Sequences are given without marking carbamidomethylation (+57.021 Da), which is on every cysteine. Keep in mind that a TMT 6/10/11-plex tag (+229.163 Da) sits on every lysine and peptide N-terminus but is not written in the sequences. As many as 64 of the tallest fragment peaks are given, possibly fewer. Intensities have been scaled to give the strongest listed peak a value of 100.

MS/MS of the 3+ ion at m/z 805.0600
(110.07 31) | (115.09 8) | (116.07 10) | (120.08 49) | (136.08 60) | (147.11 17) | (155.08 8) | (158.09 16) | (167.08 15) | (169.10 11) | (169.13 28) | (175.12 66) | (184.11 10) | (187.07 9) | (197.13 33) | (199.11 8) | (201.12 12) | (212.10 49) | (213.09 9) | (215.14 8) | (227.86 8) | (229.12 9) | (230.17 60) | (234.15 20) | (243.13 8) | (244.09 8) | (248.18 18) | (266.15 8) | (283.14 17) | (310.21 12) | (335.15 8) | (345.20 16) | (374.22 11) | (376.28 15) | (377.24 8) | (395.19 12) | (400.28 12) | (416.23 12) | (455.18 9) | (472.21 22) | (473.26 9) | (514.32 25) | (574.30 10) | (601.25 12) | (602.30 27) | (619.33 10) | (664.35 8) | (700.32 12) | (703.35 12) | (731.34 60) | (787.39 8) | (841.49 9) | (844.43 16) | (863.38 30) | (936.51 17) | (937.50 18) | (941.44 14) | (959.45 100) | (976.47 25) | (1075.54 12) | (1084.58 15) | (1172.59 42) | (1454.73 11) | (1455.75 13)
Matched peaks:
mz,ion
175.12,y1
335.15,y2
472.21,y3
601.25,y4
700.32,y5
863.38,y6
976.47,y7
1075.54,y8
1172.59,y9
1454.73,y12
345.20,b1
416.23,b2
473.26,b3
602.30,b4
731.34,b5
844.43,b6
959.45,b7
158.09,y1-NH3
455.18,y3-NH3
941.44,b7-H2O
574.30,a4
703.35,a5
169.10,internal AP
169.13,internal PV-CO
184.11,internal PN-CO
187.07,internal GE
197.13,internal PV
201.12,internal LD-CO
212.10,internal PN
213.09,internal DP
215.14,internal EL-CO
229.12,internal LD
243.13,internal EL
283.14,internal PNA
310.21,internal PVL
110.07,H immonium
136.08,Y immonium
230.17,intact tag
Proposed sequence: DAGEELDPNAPVLYVEHCR
Probability correct: 99%
PTMs: only the fixed ones; Chemical formula: C101[13C]4H162N27[15N]O35S; Precursor error: -0.0 ppm; Explained intensity: 72%; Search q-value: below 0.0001; Source protein: Selenoprotein BthD (BthD, Q9VYB0); Organism: Drosophila melanogaster; Neutral mass: 2412.158 Da; Order taken from the database: P8-A10

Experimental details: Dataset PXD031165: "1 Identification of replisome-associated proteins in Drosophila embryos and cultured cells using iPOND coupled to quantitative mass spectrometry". The sample was sourced from Drosophila melanogaster. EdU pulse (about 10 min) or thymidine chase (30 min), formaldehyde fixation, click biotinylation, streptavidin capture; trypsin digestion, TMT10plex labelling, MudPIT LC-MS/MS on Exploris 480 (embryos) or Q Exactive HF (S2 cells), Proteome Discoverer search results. Recorded for this sample: extract: iPOND streptavidin pull-down of EdU-labelled nascent chromatin; multiplexed conditions: EdU pulse and thymidine chase replicates. For digestion, trypsin was used. Ions fragmented via HCD.